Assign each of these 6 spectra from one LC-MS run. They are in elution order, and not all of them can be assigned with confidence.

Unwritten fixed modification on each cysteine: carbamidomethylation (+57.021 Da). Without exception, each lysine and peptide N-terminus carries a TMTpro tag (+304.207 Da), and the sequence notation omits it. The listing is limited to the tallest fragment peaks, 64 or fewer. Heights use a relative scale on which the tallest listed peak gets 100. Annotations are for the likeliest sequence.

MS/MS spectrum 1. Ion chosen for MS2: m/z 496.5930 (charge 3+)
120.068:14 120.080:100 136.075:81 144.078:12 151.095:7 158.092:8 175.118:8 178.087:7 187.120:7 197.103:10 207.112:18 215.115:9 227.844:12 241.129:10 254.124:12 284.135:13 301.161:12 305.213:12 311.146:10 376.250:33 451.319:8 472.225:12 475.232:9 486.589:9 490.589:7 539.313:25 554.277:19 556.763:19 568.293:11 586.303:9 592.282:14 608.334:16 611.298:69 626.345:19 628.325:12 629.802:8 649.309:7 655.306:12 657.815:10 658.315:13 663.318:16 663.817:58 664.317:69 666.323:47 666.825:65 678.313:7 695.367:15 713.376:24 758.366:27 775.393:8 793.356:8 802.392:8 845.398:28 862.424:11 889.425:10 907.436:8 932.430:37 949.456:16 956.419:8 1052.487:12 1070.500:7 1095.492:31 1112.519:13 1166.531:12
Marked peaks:
  175.118 y1+ +R
  301.161 y3+ +GS(-h2o)
  628.325 y7+
  775.393 y8+ +F
  862.424 y9+ +S
  949.456 y10+ +S
  475.232 y10++
  1112.519 y11+ +Y
  556.763 y11++
  376.250 b1+ +A
  539.313 b2+ +Y
  626.345 b3+ +S
  713.376 b4+ +S
  158.092 y1-NH3+
  284.135 y3-NH3+
  554.277 y6-NH3+
  611.298 y7-NH3+
  758.366 y8-NH3+
  845.398 y9-NH3+
  932.430 y10-NH3+
  1095.492 y11-NH3+
  608.334 b3-H2O+
  695.367 b4-H2O+
  490.589 precursor-H2O+++
  120.080 Imm-F
  136.075 Imm-Y
  305.213 whole tag
Candidate: AYSSFGGGRGS(-h2o)R - 0.85
Molecular formula: C58[13C]7H99N19[15N]2O19; Explained intensity: 54%; Protein match: Eukaryotic translation initiation factor 4H (EIF4H, Q15056)

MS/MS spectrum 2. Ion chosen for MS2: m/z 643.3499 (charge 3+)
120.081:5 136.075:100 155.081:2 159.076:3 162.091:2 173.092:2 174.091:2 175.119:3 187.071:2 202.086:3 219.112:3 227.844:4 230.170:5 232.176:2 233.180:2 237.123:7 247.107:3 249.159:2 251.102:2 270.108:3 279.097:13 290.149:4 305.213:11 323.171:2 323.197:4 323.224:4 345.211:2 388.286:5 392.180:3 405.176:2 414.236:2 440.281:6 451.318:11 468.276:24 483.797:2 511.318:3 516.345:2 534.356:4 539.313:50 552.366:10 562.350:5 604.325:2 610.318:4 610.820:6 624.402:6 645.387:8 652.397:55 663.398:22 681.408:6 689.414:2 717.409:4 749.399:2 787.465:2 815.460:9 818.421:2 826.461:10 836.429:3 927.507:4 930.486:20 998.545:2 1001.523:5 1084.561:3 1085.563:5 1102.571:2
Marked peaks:
  451.318 y1+ +K
  534.356 y2+ +T(-h2o)
  663.398 y3+ +E
  826.461 y4+ +Y
  927.507 y5+ +T
  998.545 y6+ +A
  468.276 b1+ +Y
  539.313 b2+ +A
  652.397 b3+ +L
  815.460 b4+ +Y
  930.486 b5+ +D
  1001.523 b6+ +A
  1102.571 b7+ +T
  516.345 y2-H2O+
  645.387 y3-H2O+
  323.197 y3-H2O++
  1084.561 b7-H2O+
  440.281 a1+
  511.318 a2+
  624.402 a3+
  787.465 a4+
  155.081 AT-H2O internal
  159.076 DA-CO internal
  173.092 AT internal
  187.071 DA internal
  251.102 YD-CO internal
  279.097 YD internal
  392.180 LYD internal
  136.075 Imm-Y
  305.213 whole tag
Candidate: YALYDATYET(-h2o)K - 0.50; YALYDATYE(-h2o)TK - 0.40
These differ only in where the modification sits.

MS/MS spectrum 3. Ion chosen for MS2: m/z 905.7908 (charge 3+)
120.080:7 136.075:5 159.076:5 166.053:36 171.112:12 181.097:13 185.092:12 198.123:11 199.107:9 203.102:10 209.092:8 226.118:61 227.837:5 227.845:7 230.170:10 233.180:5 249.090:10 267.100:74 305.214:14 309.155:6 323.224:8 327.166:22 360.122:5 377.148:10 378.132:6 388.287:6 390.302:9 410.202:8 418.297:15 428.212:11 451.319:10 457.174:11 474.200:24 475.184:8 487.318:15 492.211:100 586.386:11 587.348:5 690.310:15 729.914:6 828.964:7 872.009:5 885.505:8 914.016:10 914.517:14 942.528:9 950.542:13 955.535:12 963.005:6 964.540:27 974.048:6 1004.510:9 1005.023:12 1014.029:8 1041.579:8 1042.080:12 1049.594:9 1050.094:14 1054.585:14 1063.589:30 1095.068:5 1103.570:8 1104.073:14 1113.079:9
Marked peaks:
  166.053 y1+ +M(ox)
  267.100 y2+ +T
  492.211 y4+ +PQ
  690.310 y6+ +PT
  418.297 b1+ +L
  963.005 b16++
  203.102 y2-CH4SO+
  249.090 y2-H2O+
  377.148 y3-H2O+
  378.132 y3-NH3+
  428.212 y4-CH4SO+
  474.200 y4-H2O+
  475.184 y4-NH3+
  487.318 b2-H3PO4+
  586.386 b3-H3PO4+
  587.348 b9-H3PO4++
  729.914 b12-H3PO4++
  828.964 b14-H3PO4++
  885.505 b15-H3PO4++
  914.016 b16-H3PO4++
  964.540 b17-H3PO4++
  1005.023 b17-NH3++
  1063.589 b19-H3PO4++
  1103.570 b19-H2O++
  1104.073 b19-NH3++
  390.302 a1+
  159.076 GT internal
  171.112 LG internal
  181.097 TP-H2O internal
  185.092 PS internal
  198.123 PQ-CO internal
  199.107 TP internal
  226.118 PQ internal
  309.155 TPQ-H2O internal
  327.166 TPQ internal
  305.214 whole tag
  914.517 b16-H3PO4++ isotope
Candidate: LS(ph)VGSVTSRPSTPTLGTPTPQTM(ox) - 0.85; LSVGS(ph)VTSRPSTPTLGTPTPQTM(ox) - 0.10
These differ only in where the modification sits.
Molecular formula: C106[13C]7H193N28[15N]2O42PS; Explained intensity: 75%; Protein match: Transcription initiation factor TFIID subunit 9 (TAF9, Q16594)

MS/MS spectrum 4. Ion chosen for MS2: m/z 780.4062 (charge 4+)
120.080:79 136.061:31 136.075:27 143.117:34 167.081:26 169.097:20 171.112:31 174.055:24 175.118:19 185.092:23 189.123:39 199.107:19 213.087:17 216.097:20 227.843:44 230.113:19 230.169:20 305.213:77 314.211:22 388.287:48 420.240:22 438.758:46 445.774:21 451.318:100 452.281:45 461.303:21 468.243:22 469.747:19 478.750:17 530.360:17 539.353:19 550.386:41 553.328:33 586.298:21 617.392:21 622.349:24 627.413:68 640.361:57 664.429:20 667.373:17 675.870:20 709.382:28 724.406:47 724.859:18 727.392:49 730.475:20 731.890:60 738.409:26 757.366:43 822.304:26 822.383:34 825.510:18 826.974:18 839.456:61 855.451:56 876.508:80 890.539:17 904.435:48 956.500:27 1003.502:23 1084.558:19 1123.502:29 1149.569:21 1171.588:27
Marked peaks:
  189.123 y2+ +GL
  1123.502 y10+
  452.281 b1+ +F
  553.328 b2+ +T
  640.361 b3+ +S
  727.392 b4+ +S
  855.451 b5+ +Q
  956.500 b6+ +T
  1084.558 b7+ +Q
  1171.588 b8+ +S
  171.112 y2-H2O+
  622.349 b3-H2O+
  709.382 b4-H2O+
  627.413 PPK internal
  825.510 PTPPK internal
  120.080 Imm-F
  305.213 whole tag
Candidate: FTSSQTQSPTPPKPPS(ph)PSFELGL - 0.55; FTSSQTQSPT(ph)PPKPPSPSFELGL - 0.15; FTSSQTQSPTPPKPPSPS(ph)FELGL - 0.15
These differ only in where the modification sits.
Protein match: La-related protein 4B (LARP4B, Q92615)

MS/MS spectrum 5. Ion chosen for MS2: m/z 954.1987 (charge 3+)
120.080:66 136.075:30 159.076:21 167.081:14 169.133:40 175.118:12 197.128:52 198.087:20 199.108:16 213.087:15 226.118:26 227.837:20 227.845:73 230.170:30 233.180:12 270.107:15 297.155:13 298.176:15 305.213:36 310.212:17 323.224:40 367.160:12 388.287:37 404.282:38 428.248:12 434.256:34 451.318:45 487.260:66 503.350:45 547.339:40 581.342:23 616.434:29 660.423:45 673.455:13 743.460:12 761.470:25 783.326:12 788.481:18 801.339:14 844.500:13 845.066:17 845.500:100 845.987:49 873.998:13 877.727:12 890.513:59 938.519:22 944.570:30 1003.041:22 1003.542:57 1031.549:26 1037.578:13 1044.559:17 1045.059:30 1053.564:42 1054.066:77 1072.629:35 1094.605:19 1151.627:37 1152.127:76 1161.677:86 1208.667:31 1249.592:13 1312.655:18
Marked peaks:
  434.256 b1+ +E
  547.339 b2+ +L
  660.423 b3+ +L
  761.470 b4+ +T
  890.513 b5+ +E
  1037.578 b6+ +F
  1094.605 b7+ +G
  873.998 b10++ +YKG
  938.519 b11++ +E
  1003.041 b12++ +E
  1053.564 b13++ +T
  1151.627 b15++ +PV
  428.248 y5-H2O+
  743.460 b4-H2O+
  1044.559 b13-H2O++
  1045.059 b13-NH3++
  298.176 TPV internal
  310.212 PVI internal
  120.080 Imm-F
  136.075 Imm-Y
  305.213 whole tag
  1054.066 b13++ isotope
  1152.127 b15++ isotope
Candidate: ELLTEFGYKGEETPVIVGSAL - 0.99
Molecular formula: C119[13C]14H212N24[15N]4O40; Explained intensity: 38%; Protein match: Elongation factor Tu, mitochondrial (TUFM, P49411)

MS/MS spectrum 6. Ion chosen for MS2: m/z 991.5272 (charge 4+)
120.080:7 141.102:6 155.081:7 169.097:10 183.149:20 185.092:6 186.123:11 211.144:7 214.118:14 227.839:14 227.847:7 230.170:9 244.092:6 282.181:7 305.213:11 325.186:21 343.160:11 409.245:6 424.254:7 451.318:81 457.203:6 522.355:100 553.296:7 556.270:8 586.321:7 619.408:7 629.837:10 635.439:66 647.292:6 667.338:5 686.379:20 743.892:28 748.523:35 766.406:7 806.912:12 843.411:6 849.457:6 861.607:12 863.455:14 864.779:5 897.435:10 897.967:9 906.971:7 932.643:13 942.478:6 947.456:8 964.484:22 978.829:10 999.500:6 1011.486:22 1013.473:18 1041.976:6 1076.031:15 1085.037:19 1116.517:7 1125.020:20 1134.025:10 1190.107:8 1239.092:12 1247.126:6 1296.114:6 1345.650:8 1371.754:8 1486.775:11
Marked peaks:
  451.318 y1+ +K
  522.355 y2+ +A
  635.439 y3+ +L
  748.523 y4+ +L
  861.607 y5+ +L
  932.643 y6+ +A
  409.245 b5++
  586.321 b8++ +PQE
  629.837 b9++ +S
  1371.754 b10+ +L
  686.379 b10++
  806.912 b13-NH3++
  863.455 b14-NH3++
  906.971 b15-NH3++
  964.484 b16-NH3++
  1125.020 b19-NH3++
  141.102 PA-CO internal
  155.081 GP internal
  169.097 PA internal
  183.149 PI-CO internal
  186.123 NV-CO internal
  211.144 PI internal
  214.118 NV internal
  244.092 EN internal
  325.186 PIN internal
  343.160 NVE internal
  424.254 PINV internal
  457.203 NVEN internal
  553.296 PINVE internal
  667.338 PINVEN internal
  305.213 whole tag
Candidate: STRPAPQESLNGSLSDGPS(ph)PINVENVALLLAK - 0.60; STRPAPQESLNGSLS(ph)DGPSPINVENVALLLAK - 0.15; STRPAPQESLNGS(ph)LSDGPSPINVENVALLLAK - 0.10
These differ only in where the modification sits.
Protein match: BLOC-2 complex member HPS5 (HPS5, Q9UPZ3)

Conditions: This sample is of Homo sapiens origin. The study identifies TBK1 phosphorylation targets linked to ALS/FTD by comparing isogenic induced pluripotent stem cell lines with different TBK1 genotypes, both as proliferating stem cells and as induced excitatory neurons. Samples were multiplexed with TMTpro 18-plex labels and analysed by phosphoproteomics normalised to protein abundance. Cell pellets lysed in guanidine HCl, reduced, alkylated, LysC/trypsin digested, TMTpro 18-plex labelled and pooled; TiO2 phosphopeptide enrichment with flow-through kept; high-pH reversed-phase fractionation; Orbitrap LC-MS/MS with HCD MS2. Sample conditions: method: TMTpro 18-plex, Orbitrap HCD MS2. Cleavage enzyme: trypsin. Fragmentation was carried out by HCD.